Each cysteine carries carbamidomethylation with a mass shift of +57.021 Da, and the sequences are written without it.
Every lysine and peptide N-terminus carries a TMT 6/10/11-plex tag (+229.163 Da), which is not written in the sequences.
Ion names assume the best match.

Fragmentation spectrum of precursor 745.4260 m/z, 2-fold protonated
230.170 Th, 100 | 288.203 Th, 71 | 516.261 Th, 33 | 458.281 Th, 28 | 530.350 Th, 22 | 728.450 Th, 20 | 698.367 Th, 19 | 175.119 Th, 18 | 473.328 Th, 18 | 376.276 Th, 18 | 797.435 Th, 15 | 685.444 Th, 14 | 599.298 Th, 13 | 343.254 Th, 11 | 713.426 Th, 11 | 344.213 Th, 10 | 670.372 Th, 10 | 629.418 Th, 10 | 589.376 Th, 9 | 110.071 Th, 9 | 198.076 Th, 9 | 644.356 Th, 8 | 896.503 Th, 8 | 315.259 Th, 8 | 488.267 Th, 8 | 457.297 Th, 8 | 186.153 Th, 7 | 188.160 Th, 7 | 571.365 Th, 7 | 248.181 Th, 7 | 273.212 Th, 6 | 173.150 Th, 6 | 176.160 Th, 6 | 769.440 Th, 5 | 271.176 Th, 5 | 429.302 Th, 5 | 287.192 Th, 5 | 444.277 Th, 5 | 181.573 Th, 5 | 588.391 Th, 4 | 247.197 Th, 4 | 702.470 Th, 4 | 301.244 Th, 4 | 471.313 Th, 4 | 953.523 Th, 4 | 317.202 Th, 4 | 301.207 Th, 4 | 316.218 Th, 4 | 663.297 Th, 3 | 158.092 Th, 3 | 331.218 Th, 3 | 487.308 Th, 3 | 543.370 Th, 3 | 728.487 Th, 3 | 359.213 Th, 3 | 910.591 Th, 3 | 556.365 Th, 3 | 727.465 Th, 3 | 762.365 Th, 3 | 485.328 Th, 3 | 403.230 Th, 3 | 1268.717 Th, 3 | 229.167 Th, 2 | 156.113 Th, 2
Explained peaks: 376.276 is y1, 473.328 is y2, 530.350 is y3, 629.418 is y4, 728.487 is y5, 287.192 is b1, 344.213 is b2, 516.261 is b4, 663.297 is b5, 762.365 is b6, 910.591 is y7-CH4SO, 599.298 is b5-CH4SO, 698.367 is b6-CH4SO, 797.435 is b7-CH4SO, 896.503 is b8-CH4SO, 953.523 is b9-CH4SO, 316.218 is a2, 488.267 is a4, 713.426 is precursor-CH4SO++, 230.170 is cleaved tag
Sequences that fit:
* GGGDM(+15.99)VVVGPK, probability 0.99
Modifications: oxidation on M5
Chemical formula: C59[13C]8H114N14[15N]2O19S
Precursor mass error: -0.1 ppm
Intensity explained: 47%
Protein match: Tudor and KH domain-containing protein (Tdrkh, Q80VL1)
Taxon: Mus musculus
Neutral mass: 1488.837 Da

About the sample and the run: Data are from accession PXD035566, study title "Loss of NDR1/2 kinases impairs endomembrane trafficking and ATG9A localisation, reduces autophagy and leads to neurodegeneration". The sample analysed here came from Mus musculus. Hippocampus lysis, trypsin digestion, TMT 10-plex labelling, pooling, C18 cleanup, sequential TiO2/Fe-NTA phosphoenrichment (flow-through for total proteome), high-pH reversed-phase fractionation; DDA on Orbitrap Eclipse with HCD MS2 or SPS MS3. Sample details: strain: C57BL/6J background; material: hippocampus; time: postnatal day 20; extract: total proteome (phospho-enrichment flow-through), high-pH reversed-phase fraction; tmt mix: 5 control and 5 Ndr1/2 double knockout hippocampi; fraction: high-pH fraction 4. Proteins were digested with trypsin. Data were collected with HCD fragmentation on Orbitrap Eclipse.